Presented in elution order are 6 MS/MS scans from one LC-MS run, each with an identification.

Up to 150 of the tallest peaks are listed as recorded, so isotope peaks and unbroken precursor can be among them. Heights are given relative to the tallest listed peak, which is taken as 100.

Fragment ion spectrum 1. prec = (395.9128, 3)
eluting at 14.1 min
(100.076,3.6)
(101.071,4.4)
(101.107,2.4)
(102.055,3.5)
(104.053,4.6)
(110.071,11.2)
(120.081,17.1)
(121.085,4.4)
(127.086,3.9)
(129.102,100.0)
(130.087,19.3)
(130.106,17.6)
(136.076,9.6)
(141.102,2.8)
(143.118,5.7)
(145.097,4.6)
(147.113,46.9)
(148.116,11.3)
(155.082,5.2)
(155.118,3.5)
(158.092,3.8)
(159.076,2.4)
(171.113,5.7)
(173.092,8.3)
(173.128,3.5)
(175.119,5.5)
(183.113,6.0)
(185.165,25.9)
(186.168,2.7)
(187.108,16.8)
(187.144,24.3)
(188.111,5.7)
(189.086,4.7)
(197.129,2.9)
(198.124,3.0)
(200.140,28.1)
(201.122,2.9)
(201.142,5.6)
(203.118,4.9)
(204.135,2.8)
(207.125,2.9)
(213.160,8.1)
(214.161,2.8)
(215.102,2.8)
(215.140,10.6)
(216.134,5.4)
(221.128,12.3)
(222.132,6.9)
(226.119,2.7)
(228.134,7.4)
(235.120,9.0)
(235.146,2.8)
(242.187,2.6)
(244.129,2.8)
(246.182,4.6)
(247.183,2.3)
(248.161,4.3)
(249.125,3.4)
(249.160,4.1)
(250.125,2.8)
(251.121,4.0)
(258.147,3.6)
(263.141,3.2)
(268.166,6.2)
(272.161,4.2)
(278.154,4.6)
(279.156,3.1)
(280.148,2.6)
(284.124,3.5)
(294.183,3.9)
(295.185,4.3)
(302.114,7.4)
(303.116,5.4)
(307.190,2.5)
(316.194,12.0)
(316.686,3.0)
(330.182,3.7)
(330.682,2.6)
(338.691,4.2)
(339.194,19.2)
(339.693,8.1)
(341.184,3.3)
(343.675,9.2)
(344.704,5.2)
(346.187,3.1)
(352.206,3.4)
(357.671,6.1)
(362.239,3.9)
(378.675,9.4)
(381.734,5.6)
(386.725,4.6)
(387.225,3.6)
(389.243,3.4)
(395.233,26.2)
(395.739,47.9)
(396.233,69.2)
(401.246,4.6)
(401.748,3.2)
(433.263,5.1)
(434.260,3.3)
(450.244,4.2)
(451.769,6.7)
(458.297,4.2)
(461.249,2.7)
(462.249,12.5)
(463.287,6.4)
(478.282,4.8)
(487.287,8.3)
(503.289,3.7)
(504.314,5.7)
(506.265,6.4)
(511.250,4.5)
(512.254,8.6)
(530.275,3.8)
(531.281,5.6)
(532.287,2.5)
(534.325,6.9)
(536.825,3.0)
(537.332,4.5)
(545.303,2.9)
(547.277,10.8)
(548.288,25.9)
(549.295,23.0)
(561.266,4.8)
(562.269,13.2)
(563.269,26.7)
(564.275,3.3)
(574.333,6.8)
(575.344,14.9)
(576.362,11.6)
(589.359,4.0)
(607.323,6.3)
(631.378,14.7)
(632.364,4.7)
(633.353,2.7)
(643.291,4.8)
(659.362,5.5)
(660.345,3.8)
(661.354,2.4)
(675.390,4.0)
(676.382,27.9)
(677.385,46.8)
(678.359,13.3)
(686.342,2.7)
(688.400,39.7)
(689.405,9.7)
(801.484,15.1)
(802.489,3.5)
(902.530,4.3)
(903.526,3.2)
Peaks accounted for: 101.107 immonium K, 129.102 y1-H2O, 130.087 y1-NH3, 130.106 y1-H2O 13C, 147.113 y1, 148.116 y1 13C, 185.165 a2, 186.168 a2 13C, 213.160 b2, 214.161 b2 13C, 226.119 internal GPA, 268.166 internal LGP, 272.161 internal VAT, 307.190 y6-H2O^2+, 316.194 y6^2+, 344.704 y7^2+, 362.239 y3, 401.246 y8^2+, 401.748 y8^2+ 13C, 451.769 y9^2+, 463.287 y4, 478.282 y10-H2O^2+, 487.287 y10^2+, 534.325 y5, 536.825 y11^2+, 631.378 y6, 688.400 y7, 689.405 y7 13C, 801.484 y8, 802.489 y8 13C, 902.530 y9, 903.526 y9 13C
Proposed peptides:
#1 IVATLGPATSKK: secure
Chemical formula: C53H96N14O16

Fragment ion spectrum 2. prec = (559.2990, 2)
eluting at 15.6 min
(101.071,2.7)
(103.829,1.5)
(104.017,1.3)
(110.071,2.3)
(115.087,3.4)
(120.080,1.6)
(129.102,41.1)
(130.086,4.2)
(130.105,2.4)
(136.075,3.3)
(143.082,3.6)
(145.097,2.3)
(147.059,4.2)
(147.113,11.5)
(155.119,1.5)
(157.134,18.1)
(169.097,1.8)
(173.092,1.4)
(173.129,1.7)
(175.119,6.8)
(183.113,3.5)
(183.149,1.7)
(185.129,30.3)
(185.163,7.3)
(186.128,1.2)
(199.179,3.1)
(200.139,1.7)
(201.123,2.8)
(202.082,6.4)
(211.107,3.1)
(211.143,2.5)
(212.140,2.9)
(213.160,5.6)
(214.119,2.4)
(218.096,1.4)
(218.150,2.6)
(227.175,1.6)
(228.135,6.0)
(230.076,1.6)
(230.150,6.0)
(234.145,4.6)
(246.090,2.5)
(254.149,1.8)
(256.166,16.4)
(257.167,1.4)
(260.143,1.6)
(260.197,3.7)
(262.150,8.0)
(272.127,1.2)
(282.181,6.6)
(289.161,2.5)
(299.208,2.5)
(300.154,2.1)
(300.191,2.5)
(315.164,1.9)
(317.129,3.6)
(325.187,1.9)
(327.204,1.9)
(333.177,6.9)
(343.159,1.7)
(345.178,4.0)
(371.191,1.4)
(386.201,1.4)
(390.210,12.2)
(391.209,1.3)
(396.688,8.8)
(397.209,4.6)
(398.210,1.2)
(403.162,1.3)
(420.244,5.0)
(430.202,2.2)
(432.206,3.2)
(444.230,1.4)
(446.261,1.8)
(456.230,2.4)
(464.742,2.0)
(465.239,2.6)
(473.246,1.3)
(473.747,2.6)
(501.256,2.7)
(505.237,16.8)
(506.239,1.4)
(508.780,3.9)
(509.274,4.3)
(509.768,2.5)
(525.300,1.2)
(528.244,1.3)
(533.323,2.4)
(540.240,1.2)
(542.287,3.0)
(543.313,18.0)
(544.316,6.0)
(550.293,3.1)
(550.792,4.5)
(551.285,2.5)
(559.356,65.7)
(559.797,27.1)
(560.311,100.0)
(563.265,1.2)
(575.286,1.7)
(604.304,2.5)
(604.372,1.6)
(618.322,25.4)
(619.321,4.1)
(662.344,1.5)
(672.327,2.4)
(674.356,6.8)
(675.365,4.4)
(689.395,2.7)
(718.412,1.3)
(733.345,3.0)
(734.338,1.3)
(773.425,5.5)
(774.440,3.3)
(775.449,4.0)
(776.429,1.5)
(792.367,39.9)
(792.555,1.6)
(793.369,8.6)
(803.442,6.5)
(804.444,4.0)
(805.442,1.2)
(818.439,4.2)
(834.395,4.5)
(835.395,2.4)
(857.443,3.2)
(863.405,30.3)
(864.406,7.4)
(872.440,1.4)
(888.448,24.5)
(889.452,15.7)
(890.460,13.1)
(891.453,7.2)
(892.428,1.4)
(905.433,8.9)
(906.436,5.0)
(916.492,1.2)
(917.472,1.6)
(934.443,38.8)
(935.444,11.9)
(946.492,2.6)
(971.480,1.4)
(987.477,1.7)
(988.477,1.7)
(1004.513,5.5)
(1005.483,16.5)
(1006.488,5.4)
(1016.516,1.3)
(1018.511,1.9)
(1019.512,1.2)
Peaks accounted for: 129.102 y1-H2O, 130.086 y1-NH3, 130.105 y1-H2O 13C, 147.113 y1, 212.140 b2-H2O, 230.150 b2, 315.164 y3-H2O, 333.177 y3, 345.178 b3, 446.261 y4, 508.780 y9^2+, 525.300 y5-H2O, 543.313 y5, 544.316 y5 13C, 550.293 precursor-H2O^2+, 550.792 precursor-NH3^2+, 575.286 b5, 674.356 y6, 675.365 y6 13C, 773.425 y7, 888.448 y8, 889.452 y8 13C, 890.460 y8 13C2, 971.480 b9
Proposed peptides:
#1 TKDVMPLADK: secure
Chemical formula: C48H84N12O16S

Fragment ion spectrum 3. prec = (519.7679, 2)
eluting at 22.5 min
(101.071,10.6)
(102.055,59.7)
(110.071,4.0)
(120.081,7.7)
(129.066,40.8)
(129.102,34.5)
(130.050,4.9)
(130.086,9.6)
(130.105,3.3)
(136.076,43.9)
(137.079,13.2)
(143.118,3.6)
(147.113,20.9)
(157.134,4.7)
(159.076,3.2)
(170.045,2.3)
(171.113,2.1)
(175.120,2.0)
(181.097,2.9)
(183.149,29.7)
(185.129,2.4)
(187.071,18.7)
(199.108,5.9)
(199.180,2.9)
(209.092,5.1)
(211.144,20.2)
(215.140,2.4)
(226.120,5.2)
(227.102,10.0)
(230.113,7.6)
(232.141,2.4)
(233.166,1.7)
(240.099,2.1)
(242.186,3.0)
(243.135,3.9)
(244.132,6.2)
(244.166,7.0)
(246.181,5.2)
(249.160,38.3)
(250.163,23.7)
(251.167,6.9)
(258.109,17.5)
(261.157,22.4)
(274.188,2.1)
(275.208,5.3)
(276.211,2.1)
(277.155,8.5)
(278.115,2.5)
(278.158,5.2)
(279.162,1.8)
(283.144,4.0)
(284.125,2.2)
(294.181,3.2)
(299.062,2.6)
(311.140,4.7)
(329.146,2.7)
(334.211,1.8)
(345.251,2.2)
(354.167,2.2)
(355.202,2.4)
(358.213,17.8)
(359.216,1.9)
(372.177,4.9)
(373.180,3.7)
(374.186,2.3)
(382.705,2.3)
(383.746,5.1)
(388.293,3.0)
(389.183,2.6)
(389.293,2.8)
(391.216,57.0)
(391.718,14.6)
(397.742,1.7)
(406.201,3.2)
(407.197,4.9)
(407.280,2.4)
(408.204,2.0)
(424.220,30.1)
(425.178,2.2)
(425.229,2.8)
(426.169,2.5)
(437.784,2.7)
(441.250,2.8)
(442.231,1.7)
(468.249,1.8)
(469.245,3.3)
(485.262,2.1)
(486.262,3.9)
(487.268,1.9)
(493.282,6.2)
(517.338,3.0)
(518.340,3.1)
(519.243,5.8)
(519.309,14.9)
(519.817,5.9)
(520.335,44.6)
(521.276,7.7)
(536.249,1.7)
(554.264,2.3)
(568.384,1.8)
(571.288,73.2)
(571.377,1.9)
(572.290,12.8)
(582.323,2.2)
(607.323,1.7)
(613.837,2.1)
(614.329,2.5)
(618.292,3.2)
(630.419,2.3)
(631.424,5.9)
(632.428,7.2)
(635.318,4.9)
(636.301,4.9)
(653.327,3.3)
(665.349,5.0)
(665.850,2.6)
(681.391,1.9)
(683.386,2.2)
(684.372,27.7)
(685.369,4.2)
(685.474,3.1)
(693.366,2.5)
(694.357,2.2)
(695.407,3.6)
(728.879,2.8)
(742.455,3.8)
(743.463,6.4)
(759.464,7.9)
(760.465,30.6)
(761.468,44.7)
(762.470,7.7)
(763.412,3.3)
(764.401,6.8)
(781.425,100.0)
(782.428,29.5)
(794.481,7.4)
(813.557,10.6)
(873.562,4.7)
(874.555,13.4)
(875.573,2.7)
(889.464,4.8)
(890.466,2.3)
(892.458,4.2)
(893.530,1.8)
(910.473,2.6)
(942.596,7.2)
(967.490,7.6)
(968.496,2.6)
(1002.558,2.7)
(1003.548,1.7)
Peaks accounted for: 101.071 a2, 102.055 immonium E, 120.081 immonium F, 129.066 b2, 129.102 y1-H2O, 130.086 y1-NH3, 130.105 y1-H2O 13C, 136.076 immonium Y, 137.079 immonium Y 13C, 147.113 y1, 159.076 internal GE-CO, 183.149 internal PI-CO, 187.071 internal GE, 199.108 internal EP-CO, 209.092 internal EP-H2O, 211.144 internal PI, 227.102 internal EP, 230.113 a3, 240.099 b3-H2O, 244.132 y2-NH3, 258.109 b3, 261.157 y2, 278.115 internal YN, 283.144 internal FY-CO, 284.125 internal GEP, 311.140 internal FY, 358.213 internal PIF, 359.216 internal PIF 13C, 382.705 y6-NH3^2+, 391.216 y6^2+, 391.718 y6^2+ 13C, 407.197 y3-NH3, 408.204 y3-NH3 13C, 424.220 y3, 468.249 b5, 521.276 internal PIFY, 554.264 y4-NH3, 571.288 y4, 572.290 y4 13C, 635.318 internal PIFYN, 684.372 y5, 685.369 y5 13C, 764.401 y6-NH3, 781.425 y6, 782.428 y6 13C, 892.458 y7-H2O, 910.473 y7, 967.490 y8, 968.496 y8 13C
Proposed peptides:
#1 AGEPIFYNK: secure
Chemical formula: C49H71N11O14
Probably mixed in: YIEIELKK, charge 2, m/z 518.31; its peaks: 275.208 y2, 277.155 b2, 388.293 y3, 406.201 b3, 517.338 y4, 630.419 y5, 759.464 y6

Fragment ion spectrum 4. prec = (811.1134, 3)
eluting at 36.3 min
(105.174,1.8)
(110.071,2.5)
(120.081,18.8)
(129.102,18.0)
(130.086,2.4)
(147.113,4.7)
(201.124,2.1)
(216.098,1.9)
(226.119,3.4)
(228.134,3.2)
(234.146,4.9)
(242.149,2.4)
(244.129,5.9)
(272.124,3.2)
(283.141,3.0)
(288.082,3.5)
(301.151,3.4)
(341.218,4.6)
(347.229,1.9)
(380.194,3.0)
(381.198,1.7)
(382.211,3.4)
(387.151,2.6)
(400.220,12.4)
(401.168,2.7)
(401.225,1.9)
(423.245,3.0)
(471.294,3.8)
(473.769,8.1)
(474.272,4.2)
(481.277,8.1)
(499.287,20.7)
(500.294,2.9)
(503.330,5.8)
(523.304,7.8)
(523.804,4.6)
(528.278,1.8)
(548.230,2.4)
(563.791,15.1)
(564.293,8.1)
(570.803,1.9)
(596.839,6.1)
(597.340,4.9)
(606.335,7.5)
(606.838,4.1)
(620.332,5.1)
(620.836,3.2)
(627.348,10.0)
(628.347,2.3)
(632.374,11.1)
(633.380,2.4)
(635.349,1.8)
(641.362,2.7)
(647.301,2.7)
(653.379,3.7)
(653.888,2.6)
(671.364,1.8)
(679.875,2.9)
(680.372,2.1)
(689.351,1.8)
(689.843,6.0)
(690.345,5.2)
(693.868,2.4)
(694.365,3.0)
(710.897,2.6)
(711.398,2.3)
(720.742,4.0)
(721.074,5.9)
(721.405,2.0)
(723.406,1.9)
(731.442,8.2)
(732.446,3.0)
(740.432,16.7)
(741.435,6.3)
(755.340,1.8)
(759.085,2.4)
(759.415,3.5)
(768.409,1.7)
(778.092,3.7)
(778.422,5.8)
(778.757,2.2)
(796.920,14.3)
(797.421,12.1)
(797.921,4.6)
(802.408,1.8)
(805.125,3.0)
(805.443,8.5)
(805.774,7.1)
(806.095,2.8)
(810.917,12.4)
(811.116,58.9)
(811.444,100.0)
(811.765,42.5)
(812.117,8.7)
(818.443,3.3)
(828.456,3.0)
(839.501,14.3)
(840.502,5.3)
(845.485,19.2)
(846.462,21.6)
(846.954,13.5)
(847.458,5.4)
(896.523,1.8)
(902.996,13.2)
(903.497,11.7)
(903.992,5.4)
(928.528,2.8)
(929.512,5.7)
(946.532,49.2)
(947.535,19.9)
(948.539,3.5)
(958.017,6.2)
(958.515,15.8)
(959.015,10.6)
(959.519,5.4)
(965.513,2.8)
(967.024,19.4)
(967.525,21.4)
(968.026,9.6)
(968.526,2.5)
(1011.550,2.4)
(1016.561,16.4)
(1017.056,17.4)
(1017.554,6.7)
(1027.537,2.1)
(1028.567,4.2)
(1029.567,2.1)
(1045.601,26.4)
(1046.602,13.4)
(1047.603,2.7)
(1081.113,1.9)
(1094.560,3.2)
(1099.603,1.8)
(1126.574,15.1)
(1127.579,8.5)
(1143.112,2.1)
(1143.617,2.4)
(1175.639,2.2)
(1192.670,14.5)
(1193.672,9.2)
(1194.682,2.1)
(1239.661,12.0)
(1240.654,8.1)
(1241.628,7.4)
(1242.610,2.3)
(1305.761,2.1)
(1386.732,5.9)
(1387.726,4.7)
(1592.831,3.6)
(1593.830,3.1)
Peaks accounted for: 120.081 immonium F, 129.102 a2, 130.086 y1-NH3, 147.113 y1, 201.124 internal VT, 216.098 internal TN, 228.134 internal VQ, 234.146 y2, 242.149 internal QL, 244.129 a3, 272.124 b3, 288.082 internal GDD, 301.151 internal GDK, 341.218 internal VQL, 347.229 y3, 382.211 b4-H2O, 387.151 internal VGDD, 400.220 b4, 401.168 internal GDDL, 401.225 b4 13C, 423.245 y7^2+, 471.294 a5, 473.769 y8^2+, 474.272 y8^2+ 13C, 481.277 b5-H2O, 499.287 b5, 500.294 b5 13C, 503.330 y4, 523.304 y9^2+, 523.804 y9^2+ 13C, 563.791 b11^2+, 564.293 b11^2+ 13C, 596.839 y10^2+, 597.340 y10^2+ 13C, 620.332 b12^2+, 620.836 b12^2+ 13C, 627.348 b6, 628.347 b6 13C, 632.374 y5, 633.380 y5 13C, 653.379 y11^2+, 693.868 b13^2+, 694.365 b13^2+ 13C, 710.897 y12^2+, 711.398 y12^2+ 13C, 720.742 y19^3+, 721.074 y19^3+ 13C, 721.405 y19^3+ 13C2, 723.406 b7-NH3, 731.442 y6, 732.446 y6 13C, 740.432 b7, 741.435 b7 13C, 759.085 y20^3+, 759.415 y20^3+ 13C, 768.409 y13^2+, 778.092 y21^3+, 778.422 y21^3+ 13C, 778.757 y21^3+ 13C2, 796.920 y14^2+, 797.421 y14^2+ 13C, 797.921 y14^2+ 13C2, 805.443 precursor-NH3^3+, 805.774 precursor-NH3^3+ 13C, 811.116 precursor^3+, 811.444 precursor^3+ 13C, 828.456 y7-NH3, 839.501 b8, 840.502 b8 13C, 845.485 y7, 896.523 b9, 902.996 y16^2+, 903.497 y16^2+ 13C, 903.992 y16^2+ 13C2, 928.528 y8-H2O, 929.512 y8-NH3, 946.532 y8, 947.535 y8 13C, 948.539 y8 13C2, 958.017 y17-H2O^2+, 958.515 y17-NH3^2+, 959.015 y17-NH3^2+ 13C, 959.519 y17-NH3^2+ 13C2, 967.024 y17^2+, 967.525 y17^2+ 13C, 968.026 y17^2+ 13C2, 968.526 y17^2+ 13C3, 1011.550 b10, 1016.561 y18^2+, 1017.056 y18^2+ 13C, 1017.554 y18^2+ 13C2, 1028.567 y9-NH3, 1029.567 y9-NH3 13C, 1045.601 y9, 1046.602 y9 13C, 1047.603 y9 13C2, 1099.603 b20^2+, 1126.574 b11, 1127.579 b11 13C, 1143.112 b21^2+, 1143.617 b21^2+ 13C, 1175.639 y10-NH3, 1192.670 y10, 1193.672 y10 13C, 1194.682 y10 13C2, 1239.661 b12, 1240.654 b12 13C, 1305.761 y11, 1386.732 b13, 1387.726 b13 13C, 1592.831 y14, 1593.830 y14 13C
Proposed peptides:
#1 VGDKVQLVGDDLFVTNVERLSK: secure
Chemical formula: C107H179N29O35

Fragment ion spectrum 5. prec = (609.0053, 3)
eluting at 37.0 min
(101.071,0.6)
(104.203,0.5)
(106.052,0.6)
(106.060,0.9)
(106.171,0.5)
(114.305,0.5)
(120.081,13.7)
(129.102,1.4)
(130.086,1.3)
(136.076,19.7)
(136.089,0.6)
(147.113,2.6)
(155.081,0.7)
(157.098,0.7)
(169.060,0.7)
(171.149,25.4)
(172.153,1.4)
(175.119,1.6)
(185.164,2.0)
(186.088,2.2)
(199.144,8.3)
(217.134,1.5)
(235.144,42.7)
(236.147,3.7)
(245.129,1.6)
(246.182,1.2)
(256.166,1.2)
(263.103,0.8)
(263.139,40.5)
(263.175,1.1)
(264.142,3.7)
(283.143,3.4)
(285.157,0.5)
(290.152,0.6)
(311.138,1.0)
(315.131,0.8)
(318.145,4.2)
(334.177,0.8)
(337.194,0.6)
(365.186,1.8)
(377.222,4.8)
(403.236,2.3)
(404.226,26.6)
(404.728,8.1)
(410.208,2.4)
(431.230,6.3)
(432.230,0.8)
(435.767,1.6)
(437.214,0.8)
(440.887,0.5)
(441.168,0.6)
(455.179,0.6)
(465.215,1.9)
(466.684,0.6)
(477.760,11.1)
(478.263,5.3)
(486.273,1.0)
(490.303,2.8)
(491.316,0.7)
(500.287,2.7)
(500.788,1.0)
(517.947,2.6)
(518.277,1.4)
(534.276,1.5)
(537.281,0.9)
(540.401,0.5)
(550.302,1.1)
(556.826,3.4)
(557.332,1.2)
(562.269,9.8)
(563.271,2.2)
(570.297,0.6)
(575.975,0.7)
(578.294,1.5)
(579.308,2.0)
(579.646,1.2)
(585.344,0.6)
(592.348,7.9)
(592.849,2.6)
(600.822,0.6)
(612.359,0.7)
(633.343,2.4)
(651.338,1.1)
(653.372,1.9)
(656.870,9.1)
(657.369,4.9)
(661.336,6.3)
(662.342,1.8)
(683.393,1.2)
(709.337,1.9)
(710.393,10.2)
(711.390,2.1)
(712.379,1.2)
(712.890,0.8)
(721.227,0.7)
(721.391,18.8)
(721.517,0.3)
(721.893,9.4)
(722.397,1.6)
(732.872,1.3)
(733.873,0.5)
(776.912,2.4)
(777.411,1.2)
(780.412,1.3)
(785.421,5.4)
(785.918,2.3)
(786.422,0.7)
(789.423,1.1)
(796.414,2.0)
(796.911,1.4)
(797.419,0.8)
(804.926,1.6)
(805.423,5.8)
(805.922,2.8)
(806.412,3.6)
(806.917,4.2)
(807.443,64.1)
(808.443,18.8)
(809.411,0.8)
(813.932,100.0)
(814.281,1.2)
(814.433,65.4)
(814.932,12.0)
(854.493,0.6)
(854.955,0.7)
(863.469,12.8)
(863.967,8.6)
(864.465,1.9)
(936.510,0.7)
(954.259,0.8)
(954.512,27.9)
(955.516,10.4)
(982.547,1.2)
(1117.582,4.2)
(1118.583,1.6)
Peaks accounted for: 101.071 immonium Q, 171.149 a2, 172.153 a2 13C, 175.119 y1, 199.144 b2, 256.166 b3, 285.157 internal VGQ, 315.131 internal GQE, 435.767 y8^2+, 500.287 y9^2+, 500.788 y9^2+ 13C, 556.826 y10^2+, 557.332 y10^2+ 13C, 575.975 y16^3+, 592.348 y11^2+, 592.849 y11^2+ 13C, 612.359 y5-NH3, 656.870 y12^2+, 657.369 y12^2+ 13C, 683.393 y6-NH3, 712.379 y13-H2O^2+, 721.391 y13^2+, 721.893 y13^2+ 13C, 722.397 y13^2+ 13C2, 776.912 y14-NH3^2+, 777.411 y14-NH3^2+ 13C, 785.421 y14^2+, 785.918 y14^2+ 13C, 786.422 y14^2+ 13C2, 804.926 y15-H2O^2+, 805.423 y15-NH3^2+, 805.922 y15-NH3^2+ 13C, 809.411 b8-NH3, 813.932 y15^2+, 814.433 y15^2+ 13C, 814.932 y15^2+ 13C2, 854.955 y16-NH3^2+, 863.469 y16^2+, 863.967 y16^2+ 13C, 864.465 y16^2+ 13C2, 982.547 y9-NH3
Proposed peptides:
#1 VVGQEEAIEAVANAIRR: secure
Chemical formula: C77H133N25O26
Probably mixed in: VYFPGYIMVK, charge 2, m/z 608.83; its peaks: 147.113 y1, 246.182 y2, 263.139 b2, 377.222 y3, 410.208 b3, 490.303 y4, 653.372 y5, 710.393 y6, 807.443 y7, 954.512 y8, 1117.582 y9

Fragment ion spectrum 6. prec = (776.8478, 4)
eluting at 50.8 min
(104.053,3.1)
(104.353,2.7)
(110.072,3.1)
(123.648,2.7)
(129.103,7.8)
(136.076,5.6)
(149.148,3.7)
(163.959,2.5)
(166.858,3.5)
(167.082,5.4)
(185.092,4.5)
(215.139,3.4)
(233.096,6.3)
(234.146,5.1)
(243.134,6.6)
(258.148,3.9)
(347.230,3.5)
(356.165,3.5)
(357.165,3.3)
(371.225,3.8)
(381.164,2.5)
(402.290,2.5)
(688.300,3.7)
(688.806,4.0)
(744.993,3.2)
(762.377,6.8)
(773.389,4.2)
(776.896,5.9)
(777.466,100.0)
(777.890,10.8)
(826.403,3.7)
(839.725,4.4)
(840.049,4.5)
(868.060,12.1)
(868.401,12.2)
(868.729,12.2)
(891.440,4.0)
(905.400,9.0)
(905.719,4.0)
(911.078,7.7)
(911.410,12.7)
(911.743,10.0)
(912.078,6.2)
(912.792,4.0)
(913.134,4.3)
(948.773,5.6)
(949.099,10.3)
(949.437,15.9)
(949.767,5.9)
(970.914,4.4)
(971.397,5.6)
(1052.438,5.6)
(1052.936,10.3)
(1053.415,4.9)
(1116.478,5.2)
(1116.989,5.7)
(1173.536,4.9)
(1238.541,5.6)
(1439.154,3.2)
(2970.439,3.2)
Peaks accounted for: 104.053 immonium M, 110.072 immonium H, 129.103 y1-H2O, 136.076 immonium Y, 233.096 a2, 234.146 y2, 258.148 internal SGI, 347.230 y3, 356.165 b3-H2O, 688.300 y12^2+, 688.806 y12^2+ 13C, 762.377 y7, 868.060 y23^3+, 868.401 y23^3+ 13C, 868.729 y23^3+ 13C2, 911.078 y24^3+, 911.410 y24^3+ 13C, 911.743 y24^3+ 13C2, 912.078 y24^3+ 13C3, 948.773 y25^3+, 949.099 y25^3+ 13C, 949.437 y25^3+ 13C2, 949.767 y25^3+ 13C3, 1052.438 y18^2+, 1052.936 y18^2+ 13C, 1116.478 y19^2+, 1116.989 y19^2+ 13C, 1238.541 y11
Proposed peptides:
#1 EMLESGIIKYGDDFMHSMEEGGWDLSK: probable
Chemical formula: C135H202N32O46S3

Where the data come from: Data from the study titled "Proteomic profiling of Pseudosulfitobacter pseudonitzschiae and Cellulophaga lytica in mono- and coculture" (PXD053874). The study's record names Cellulophaga lytica and Pseudosulfitobacter pseudonitzschiae. Conditions of this sample: material: cells from agar colonies; medium: RMAR agar (1.2% agar). Protease used: trypsin. Instrument used: Orbitrap Exploris 480. Fragmentation used: HCD.